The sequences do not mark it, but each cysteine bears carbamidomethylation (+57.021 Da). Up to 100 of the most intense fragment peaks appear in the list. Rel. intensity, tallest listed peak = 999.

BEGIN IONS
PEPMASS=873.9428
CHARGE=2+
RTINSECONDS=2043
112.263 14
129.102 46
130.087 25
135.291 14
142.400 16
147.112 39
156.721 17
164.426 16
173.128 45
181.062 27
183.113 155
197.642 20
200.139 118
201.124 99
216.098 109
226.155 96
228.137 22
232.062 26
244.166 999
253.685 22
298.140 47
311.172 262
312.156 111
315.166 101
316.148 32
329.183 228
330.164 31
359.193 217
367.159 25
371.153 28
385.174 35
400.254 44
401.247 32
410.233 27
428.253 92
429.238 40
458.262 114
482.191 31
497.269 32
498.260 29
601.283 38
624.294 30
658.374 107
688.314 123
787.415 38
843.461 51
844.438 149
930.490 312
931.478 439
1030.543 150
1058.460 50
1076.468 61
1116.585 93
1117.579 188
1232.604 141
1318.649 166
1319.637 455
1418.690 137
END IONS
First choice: LSQVSDSVSGQ(+0.98)TVVDPK
Est. probability: 99%
Calculated mass: 1745.8683 Da
Error: +1.6 ppm
Matched intensity: 79%
Bond coverage: 14 of 16
Interpreted peaks: 129.10 y1-H2O | 130.09 y1-NH3 | 147.11 y1 | 173.13 a2 | 183.11 b2-H2O | 200.14 int QV-CO | 201.12 b2 | 216.10 int SQ | 226.16 y2-H2O | 228.14 int QV | 244.17 y2 | 311.17 b3-H2O | 312.16 b3-NH3 | 315.17 int SQV | 329.18 b3 | 330.16 int Q(+0.98)TV | 359.19 y3 | 400.25 a4 | 410.23 b4-H2O | 428.25 b4 | 429.24 int Q(+0.98)TVV | 458.26 y4 | 497.27 b5-H2O | 498.26 b5-NH3 | 658.37 y6 | 787.42 y7 | 844.44 y8 | 931.48 y9 | 1030.54 y10 | 1117.58 y11 | 1232.60 y12 | 1319.64 y13 | 1418.69 y14

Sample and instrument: The sample is from Homo sapiens. Proteins were proteolysed with trypsin. The data were collected using HCD fragmentation.